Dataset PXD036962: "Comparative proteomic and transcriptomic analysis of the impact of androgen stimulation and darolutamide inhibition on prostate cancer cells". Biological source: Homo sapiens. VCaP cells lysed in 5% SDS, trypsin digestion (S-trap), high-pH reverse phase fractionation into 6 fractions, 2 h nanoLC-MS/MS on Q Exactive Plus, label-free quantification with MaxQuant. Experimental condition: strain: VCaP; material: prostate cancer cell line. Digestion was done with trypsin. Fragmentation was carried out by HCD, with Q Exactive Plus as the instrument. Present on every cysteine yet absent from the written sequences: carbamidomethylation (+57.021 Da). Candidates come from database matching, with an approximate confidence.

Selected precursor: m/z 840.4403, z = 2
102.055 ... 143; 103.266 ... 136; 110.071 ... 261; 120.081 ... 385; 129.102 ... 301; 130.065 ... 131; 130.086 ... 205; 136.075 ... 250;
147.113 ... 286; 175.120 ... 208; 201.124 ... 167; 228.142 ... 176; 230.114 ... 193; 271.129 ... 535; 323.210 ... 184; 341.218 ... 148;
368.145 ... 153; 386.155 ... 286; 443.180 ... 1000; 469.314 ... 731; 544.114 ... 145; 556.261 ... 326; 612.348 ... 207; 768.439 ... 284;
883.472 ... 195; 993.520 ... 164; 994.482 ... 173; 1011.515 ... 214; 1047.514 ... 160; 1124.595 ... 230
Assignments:
mz,ion
147.113,y1
612.348,y5
768.439,y7
883.472,y8
1011.515,y9
1124.595,y10
271.129,b2
386.155,b3
443.180,b4
556.261,b5
129.102,y1-H2O
130.086,y1-NH3
993.520,y9-H2O
994.482,y9-NH3
368.145,b3-H2O
102.055,imm(E)
110.071,imm(H)
Shortlist:
1. (fo)-ELDGIIQDGVHNITK, probability 90%
Matched intensity: 62% | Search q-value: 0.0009 | Source protein: ATP-dependent RNA helicase SUPV3L1, mitochondrial (SUPV3L1, Q8IYB8) | Location: 661-675 | Species: Homo sapiens | Observed mass: 1678.866 Da